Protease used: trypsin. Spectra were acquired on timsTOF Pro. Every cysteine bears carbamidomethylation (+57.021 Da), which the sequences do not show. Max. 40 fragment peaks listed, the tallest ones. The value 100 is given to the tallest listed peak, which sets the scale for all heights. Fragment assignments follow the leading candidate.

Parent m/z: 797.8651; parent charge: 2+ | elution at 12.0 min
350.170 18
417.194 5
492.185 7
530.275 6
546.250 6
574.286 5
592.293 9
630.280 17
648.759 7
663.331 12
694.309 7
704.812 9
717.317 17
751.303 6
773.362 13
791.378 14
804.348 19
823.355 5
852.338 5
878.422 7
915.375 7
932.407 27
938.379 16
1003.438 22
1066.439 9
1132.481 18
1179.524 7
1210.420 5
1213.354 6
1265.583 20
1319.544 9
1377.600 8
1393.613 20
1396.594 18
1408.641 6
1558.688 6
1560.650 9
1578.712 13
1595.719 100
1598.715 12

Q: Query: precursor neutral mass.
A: 1593.716 Da = 2 × (m/z − 1.00728).

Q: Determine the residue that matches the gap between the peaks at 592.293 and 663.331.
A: Gap of 71.038 observed, consistent with residue mass 71.037 for alanine (A).

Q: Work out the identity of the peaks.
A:
y5	630.28
y6	717.32
y7	804.35
y8	932.41
y9	1003.44
y10	1132.48
y12	1408.64
y12(2+)	704.81
b3	350.17
b5	592.29
b6	663.33
b7	791.38
b8	878.42
y8-NH3	915.38
b5-H2O	574.29

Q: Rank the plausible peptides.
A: SVYIEAQSSPDNER - 0.99

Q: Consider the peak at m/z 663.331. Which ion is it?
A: The ion observed at m/z 663.331 is b6. It represents the first 6 residues (SVYIEA), charge 1+.

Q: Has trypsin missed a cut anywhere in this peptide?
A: No site was missed.

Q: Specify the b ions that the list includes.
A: b3, b5, b6, b7 and b8.

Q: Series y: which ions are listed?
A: y5, y6, y7, y8, y9, y10 and y12.